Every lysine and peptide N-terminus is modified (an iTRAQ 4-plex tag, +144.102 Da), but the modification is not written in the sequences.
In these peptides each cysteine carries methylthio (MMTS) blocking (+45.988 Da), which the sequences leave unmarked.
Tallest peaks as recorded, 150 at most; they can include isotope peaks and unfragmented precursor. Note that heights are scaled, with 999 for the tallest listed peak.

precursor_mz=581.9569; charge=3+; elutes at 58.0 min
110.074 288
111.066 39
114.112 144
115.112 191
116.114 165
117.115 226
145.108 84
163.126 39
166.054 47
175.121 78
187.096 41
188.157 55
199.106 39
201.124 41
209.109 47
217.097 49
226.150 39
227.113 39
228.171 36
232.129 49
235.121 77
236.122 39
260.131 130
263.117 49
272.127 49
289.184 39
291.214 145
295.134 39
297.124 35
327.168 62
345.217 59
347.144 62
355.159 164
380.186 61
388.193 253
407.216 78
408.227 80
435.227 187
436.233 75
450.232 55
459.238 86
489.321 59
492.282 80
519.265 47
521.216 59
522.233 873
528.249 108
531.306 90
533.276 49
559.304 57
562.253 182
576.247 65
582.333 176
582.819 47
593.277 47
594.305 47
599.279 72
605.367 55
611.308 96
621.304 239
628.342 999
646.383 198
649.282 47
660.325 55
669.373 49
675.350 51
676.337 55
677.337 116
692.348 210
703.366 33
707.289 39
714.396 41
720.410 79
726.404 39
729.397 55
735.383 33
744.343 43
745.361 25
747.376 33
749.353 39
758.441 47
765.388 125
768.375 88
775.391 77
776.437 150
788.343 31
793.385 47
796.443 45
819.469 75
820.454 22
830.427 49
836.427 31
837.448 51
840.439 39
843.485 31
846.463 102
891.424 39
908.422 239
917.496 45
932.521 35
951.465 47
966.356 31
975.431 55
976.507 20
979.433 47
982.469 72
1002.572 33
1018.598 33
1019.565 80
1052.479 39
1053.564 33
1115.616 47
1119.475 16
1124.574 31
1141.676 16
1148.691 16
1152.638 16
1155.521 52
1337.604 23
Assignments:
y1 +R	175.121
y5	628.342
y6 +H	765.388
y7 +A	836.427
y8 +D	951.465
b3 +DFD	522.233
b4 +V	621.304
b5 +A	692.348
b6 +T	793.385
b7 +D	908.422
b8 +A	979.433
y5-17	611.308
y6-18	747.376
y12-18(2+)	660.325
b6-18	775.391
internal PEQ	355.159
immonium H	110.074
whole tag	145.108
tag reporter	114.112
tag reporter	115.112
tag reporter	116.114
tag reporter	117.115
Proposed sequence: DFDVATDAHPEQVR
Probability correct: 90%
Modifications: only the fixed ones
Precursor mass error: +8.2 ppm
Matched intensity: 43%
Bond coverage: 8 of 13
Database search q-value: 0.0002
Source protein: Poly(A) polymerase I (pcnB, A0A179BM51)
Protein positions: 86-99
Organism: Acidithiobacillus ferrooxidans
Measured neutral mass: 1742.849 Da
Order not shown by the fragments: D1-D3, P10-V13

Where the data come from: This one is from Acidithiobacillus ferrooxidans ATCC 53993. Sample details: strain: ATCC 53993; material: cells; itraq mix: control (114), adapted to 100 mM CdSO4 (115), 60 min shock in 75 mM CdSO4 (116). The digesting enzyme was trypsin. Source instrument: TripleTOF 5600.